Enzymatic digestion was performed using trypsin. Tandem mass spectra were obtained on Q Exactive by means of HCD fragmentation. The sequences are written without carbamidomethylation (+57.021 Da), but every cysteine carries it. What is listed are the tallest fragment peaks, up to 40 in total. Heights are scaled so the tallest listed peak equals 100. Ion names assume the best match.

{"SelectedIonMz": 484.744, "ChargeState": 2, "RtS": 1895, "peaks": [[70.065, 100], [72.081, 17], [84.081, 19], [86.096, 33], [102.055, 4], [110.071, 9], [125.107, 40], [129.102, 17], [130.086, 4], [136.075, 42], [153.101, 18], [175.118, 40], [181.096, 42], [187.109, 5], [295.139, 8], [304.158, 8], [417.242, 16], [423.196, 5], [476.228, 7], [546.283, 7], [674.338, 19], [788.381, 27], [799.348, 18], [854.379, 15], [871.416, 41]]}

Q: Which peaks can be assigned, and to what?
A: imm. L/I at 86.096, imm. E at 102.055, y(1) at 175.118, b(2) at 295.139, y(3) at 417.242, b(3) at 423.196, p-NH3++ at 476.228, y(4) at 546.283, y(5) at 674.338

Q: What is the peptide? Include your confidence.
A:
1. FFQEELR [confident, 98%]

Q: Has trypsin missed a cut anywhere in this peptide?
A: There are none.